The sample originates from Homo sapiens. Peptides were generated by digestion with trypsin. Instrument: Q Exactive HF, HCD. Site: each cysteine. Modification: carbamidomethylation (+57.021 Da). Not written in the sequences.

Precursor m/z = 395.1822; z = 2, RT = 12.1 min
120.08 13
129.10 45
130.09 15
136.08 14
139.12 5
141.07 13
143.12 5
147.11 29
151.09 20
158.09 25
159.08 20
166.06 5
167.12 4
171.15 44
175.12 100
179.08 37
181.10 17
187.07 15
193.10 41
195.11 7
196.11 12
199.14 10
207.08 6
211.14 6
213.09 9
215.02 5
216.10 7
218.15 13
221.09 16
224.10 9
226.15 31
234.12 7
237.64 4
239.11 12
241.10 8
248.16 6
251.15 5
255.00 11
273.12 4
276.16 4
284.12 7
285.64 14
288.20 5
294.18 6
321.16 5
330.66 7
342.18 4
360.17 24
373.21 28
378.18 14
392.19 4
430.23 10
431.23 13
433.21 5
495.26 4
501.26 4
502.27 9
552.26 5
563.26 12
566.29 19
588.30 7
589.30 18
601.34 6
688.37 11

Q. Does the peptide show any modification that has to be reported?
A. Yes, it carries acetylation on the N-terminus.

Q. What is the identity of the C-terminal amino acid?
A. Arginine [R].

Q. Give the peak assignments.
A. 175.12 [y1+], 563.26 [y5+], 330.66 [y6++], 284.12 [b3+], 158.09 [y1-NH3+]

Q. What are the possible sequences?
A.
  [+42.0106]-SPGAMER - 85%

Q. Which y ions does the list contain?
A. y1, y5 and y6.

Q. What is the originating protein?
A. Focal adhesion kinase 1 (PTK2, Q05397), residues 29 to 35.

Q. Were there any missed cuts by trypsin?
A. Count: 0.

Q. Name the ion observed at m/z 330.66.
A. The ion y6++ accounts for m/z 330.66: the last 6 residues (PGAMER), charge 2+.